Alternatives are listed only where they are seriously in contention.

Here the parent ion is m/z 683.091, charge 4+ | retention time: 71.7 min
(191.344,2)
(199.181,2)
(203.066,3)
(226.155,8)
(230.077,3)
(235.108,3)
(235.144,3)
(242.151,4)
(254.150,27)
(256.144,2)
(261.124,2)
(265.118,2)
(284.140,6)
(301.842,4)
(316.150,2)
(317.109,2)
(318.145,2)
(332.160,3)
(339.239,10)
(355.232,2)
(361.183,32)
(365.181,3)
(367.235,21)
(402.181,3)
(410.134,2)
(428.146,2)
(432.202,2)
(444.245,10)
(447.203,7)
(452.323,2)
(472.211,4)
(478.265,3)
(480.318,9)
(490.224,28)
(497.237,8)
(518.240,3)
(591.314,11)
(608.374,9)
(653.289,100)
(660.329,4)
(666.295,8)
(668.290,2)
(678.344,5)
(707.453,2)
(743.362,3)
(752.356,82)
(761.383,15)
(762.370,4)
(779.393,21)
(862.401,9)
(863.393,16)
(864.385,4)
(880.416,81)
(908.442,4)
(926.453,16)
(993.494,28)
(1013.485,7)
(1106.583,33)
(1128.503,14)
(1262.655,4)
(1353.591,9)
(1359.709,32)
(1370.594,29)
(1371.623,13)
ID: KSEVFSTFSDNQPGVLIQVYEGER 0.99
PTMs: none
Monoisotopic mass: 2728.3344 Da
Bonds covered: 16 of 23
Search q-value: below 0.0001
Source protein: Heat shock protein 70 (SMACR_08900, A0A8S8ZGZ7)
Location: 423-446
Neutral mass: 2728.335 Da
Order not shown by the fragments: K1-V4, N11-Q12, G14-V15, G22-R24
Fragment assignments: 203.07 (internal-SD), 230.08 (internal-DN), 235.11 (internal-FS), 242.15 (internal-IQ), 254.15 (internal-PGV), 316.15 (internal-SEV), 317.11 (internal-SDN), 318.15 (y5-H2O²⁺), 355.23 (internal-LIQ), 361.18 (y3), 367.24 (internal-PGVL), 432.20 (y7-NH3²⁺), 444.25 (b4), 472.21 (y4-H2O), 480.32 (internal-PGVLI), 490.22 (y4), 591.31 (b5), 608.37 (internal-PGVLIQ), 653.29 (y5), 660.33 (b6-H2O), 678.34 (b6), 752.36 (y6), 761.38 (b7-H2O), 762.37 (b7-NH3), 779.39 (b7), 862.40 (y7-H2O), 863.39 (y7-NH3), 880.42 (y7), 908.44 (b8-H2O), 926.45 (b8), 993.49 (y8), 1013.49 (b9), 1106.58 (y9), 1128.50 (b10), 1262.66 (y11), 1353.59 (b12-NH3), 1359.71 (y12)

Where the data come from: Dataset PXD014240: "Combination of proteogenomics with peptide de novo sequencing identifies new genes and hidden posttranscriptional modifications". This sample is of Sordaria macrospora origin. Sample details: strain: R19027 (wild type); genotype: wild type; genome: PRJNA391581; material: mycelium; time: 7 days; medium: BMM liquid medium; method: trypsin digestion, pH 8. Peptides were generated by digestion with trypsin.